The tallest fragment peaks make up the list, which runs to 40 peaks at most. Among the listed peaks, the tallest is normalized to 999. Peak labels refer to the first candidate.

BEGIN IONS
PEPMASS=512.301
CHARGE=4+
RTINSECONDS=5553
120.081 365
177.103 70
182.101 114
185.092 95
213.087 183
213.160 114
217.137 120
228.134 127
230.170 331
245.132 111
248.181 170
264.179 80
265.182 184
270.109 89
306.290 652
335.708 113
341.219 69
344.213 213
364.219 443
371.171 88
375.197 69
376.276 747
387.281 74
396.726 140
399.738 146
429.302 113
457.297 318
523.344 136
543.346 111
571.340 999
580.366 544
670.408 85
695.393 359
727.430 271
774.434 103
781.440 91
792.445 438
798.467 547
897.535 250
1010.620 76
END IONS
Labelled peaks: 376.276 = y1, 523.344 = y2, 580.366 = y3, 695.393 = y4, 792.445 = y5, 396.726 = y5^2, 344.213 = b2, 457.297 = b3, 571.340 = b4, 670.408 = b5, 727.430 = b6, 798.467 = b7, 897.535 = b8, 1010.620 = b9, 774.434 = y5-18, 781.440 = b7-17, 429.302 = a3, 543.346 = a4, 185.092 = int PD-28, 213.087 = int PD, 213.160 = int VL, 217.137 = int LM-28, 228.134 = int LN, 245.132 = int LM, 270.109 = int PDG, 341.219 = int GAVL, 120.081 = imm(F), 230.170 = intact tag
Top hit: [+229.1629]-GGLNVGAVLMLPDGFK[+229.1629]
Certainty: 99%
Other possibilities: none close
Modifications: a TMT 6/10/11-plex tag on the N-terminus and a TMT 6/10/11-plex tag on K16
Elemental formula: C88[13C]8H158N20[15N]2O24S
Calculated mass: 2045.1749 Da
Matched intensity: 76%
Bonds covered: 13 of 15
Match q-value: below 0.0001
Protein match: Cytochrome f (petA, Q31NV8)
Position in protein: 108-123
Precursor neutral mass: 2045.175 Da

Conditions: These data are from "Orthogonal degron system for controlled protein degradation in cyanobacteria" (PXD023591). Biological source: Synechococcus elongatus PCC 7942 = FACHB-805. The study installs and optimizes an orthogonal degron system for inducible, controlled protein degradation in the cyanobacterium Synechococcus elongatus PCC 7942. Proteome-wide effects were assessed by TMT-labelled quantitative proteomics comparing uninduced cultures with cultures induced for 2 h and 4 h, three replicates each, all multiplexed in one run. Sample conditions: strain: PCC 7942; method: TMT labelling, nanoLC-MS/MS Q Exactive HF-X, HCD DDA; mixed conditions: uninduced, 2 h induced, 4 h induced degron system (3 replicates each). Proteins were proteolysed with trypsin.